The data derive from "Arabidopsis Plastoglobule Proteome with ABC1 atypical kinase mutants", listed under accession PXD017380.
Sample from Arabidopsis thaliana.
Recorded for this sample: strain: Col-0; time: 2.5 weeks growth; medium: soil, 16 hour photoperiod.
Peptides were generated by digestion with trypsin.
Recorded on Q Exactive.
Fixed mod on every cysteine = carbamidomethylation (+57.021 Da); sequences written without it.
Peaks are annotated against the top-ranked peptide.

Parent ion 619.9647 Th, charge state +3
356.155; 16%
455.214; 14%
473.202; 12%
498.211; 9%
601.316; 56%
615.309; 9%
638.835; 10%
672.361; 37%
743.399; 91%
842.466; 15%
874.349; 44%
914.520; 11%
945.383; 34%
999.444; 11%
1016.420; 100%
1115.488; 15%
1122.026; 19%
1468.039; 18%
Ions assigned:
internal PEEV: 455.214
b9^2+: 473.202
y5: 601.316
y6: 672.361
y7: 743.399
y8: 842.466
b8: 874.349
b9: 945.383
b10: 1016.420
b11: 1115.488
Shortlist:
* KDGEEGEEAAVAAPEEVK, probable, 90%
Modifications: none | Formula: C77H124N20O33 | Error: +4.5 ppm | Share of listed intensity explained: 80% | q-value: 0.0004